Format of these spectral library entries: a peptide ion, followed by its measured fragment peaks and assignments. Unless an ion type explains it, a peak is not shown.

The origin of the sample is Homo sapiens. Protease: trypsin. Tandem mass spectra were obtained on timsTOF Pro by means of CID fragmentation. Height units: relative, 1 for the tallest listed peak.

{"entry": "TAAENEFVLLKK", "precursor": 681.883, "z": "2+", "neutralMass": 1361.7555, "peakList": [[275.208,0.020,"y2"],[429.775,0.010,"y7-H2O++"],[501.374,0.037,"y4"],[560.317,0.010,"y9++"],[595.842,0.084,"y10++"],[600.440,0.048,"y5"],[616.250,0.032,"b6"],[631.359,0.020,"y11++"],[672.876,0.019,"prec-H2O++"],[746.300,0.025,"b7-NH3"],[747.514,0.054,"y6"],[876.559,0.020,"y7"],[973.574,0.020,"y8-NH3"],[990.596,0.095,"y8"],[1190.674,0.192,"y10"],[1362.760,1.000,"prec"]]}
Confidence in the match: firm